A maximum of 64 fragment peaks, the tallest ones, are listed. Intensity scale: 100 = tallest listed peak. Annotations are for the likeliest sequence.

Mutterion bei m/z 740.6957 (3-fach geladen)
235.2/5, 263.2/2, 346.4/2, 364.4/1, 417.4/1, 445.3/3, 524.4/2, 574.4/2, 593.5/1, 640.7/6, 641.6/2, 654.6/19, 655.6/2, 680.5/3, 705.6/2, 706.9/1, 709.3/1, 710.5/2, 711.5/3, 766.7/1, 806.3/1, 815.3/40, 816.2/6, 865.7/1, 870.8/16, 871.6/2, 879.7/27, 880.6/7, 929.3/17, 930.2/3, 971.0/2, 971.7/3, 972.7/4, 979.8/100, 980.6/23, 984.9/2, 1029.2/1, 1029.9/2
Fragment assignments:
mz,ion
815.3,y14^2+
879.7,y15^2+ +Q
929.3,y16^2+ +V
979.8,y17^2+ +T
263.2,b2 +YV
445.3,b4-H2O
574.4,b5-NH3
235.2,a2
Matches:
- YVTVQPYTSQ(deam)SKDEIGFEK	0.70
- YVTVQ(deam)PYTSQSKDEIGFEK	0.20
These differ only in where the modification sits.
Taxon: Homo sapiens

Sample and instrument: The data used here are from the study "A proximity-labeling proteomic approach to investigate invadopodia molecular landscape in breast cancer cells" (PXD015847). The material is from Homo sapiens. Proteins were subjected to digestion with trypsin. The peptides were measured on LTQ Orbitrap Velos. The fragment scans are low resolution (about ±0.5 m/z).